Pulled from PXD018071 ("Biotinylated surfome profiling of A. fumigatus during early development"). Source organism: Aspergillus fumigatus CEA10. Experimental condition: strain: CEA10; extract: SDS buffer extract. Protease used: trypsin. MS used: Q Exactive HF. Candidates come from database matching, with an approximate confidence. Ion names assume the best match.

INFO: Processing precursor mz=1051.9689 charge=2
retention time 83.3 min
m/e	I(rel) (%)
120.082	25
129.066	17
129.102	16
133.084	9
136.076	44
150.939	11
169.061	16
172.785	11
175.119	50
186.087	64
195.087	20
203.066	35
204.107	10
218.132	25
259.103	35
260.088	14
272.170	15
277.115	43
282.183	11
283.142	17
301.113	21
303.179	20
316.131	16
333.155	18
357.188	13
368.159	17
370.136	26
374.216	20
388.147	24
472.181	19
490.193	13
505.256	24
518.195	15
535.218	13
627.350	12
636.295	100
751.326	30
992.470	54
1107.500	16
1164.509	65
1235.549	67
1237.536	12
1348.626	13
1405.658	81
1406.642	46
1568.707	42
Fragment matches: y5 (636.295); y13 (1405.658); y11 (1235.549); y10 (1164.509); int GQ (186.087); y8 (992.470); y1 (175.119); Y immonium (136.076); y14 (1568.707); b2 (203.066); y6 (751.326); b4-H2O (370.136); F immonium (120.082); b4 (388.147); y4 (505.256); int DGQ (301.113); y3 (374.216); y2 (303.179); int GQF (333.155); int AG (129.066); int FYG (368.159); y9 (1107.500); b5-NH3 (518.195); b3 (260.088); y3-NH3 (357.188); b5 (535.218); y12 (1348.626)
Candidate peptides:
* SDGQFYGLAGDQIDMMAQR, probability 99%
Calculated mass: 2101.9197 Da | Error: +1.7 ppm | Intensity explained: 72% | Bond coverage: 16 of 18 | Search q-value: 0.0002 | From protein: Nephrocystin 3-like N-terminal domain-containing protein (KXV57_000471, A0A9P8N8D5) | Residues: 421-439 | Neutral mass: 2101.923 Da